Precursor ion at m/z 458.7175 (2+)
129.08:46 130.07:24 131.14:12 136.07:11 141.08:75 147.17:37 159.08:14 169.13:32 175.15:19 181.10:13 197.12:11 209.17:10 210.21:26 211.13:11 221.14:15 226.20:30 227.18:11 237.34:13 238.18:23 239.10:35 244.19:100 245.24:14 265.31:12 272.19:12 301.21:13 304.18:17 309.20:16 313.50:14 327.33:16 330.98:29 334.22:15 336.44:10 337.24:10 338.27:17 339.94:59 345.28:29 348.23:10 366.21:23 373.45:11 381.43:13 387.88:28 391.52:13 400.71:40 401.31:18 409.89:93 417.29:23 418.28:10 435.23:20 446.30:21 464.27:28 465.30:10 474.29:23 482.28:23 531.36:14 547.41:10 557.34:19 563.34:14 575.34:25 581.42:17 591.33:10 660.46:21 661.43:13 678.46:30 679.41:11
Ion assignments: 244.19 y2, 409.89 parent-H3PO4++, 141.08 b2-H3PO4, 339.94 y6++, 129.08 y1-H2O, 147.17 y1, 239.10 b2, 226.20 y2-H2O, 678.46 y6, 345.28 y3, 464.27 y4-H2O, 575.34 b6-H3PO4, 482.28 y4, 474.29 b5-H3PO4, 238.18 b3-H3PO4, 660.46 y6-H2O, 435.23 b4, 581.42 y5, 221.14 b2-H2O, 563.34 y5-H2O, 679.41 y6 isotope, 337.24 b4-H3PO4
Ranked matches:
1) GT[+79.9663]PVHTPK | 0.99
Elemental formula: C37H62N11O14P
Theoretical neutral mass: 915.4215 Da
Explained intensity: 53%
Bond coverage: 6 of 7
From protein: Serine/threonine-protein kinase BRSK2 (Brsk2, Q69Z98)
Protein positions: 447-454
Organism: Mus musculus
Precursor neutral mass: 915.420 Da

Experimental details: Sample: Mus musculus. The measurements were made on Orbitrap Fusion Lumos. Low-resolution MS/MS; allow 0.5 m/z on fragment masses.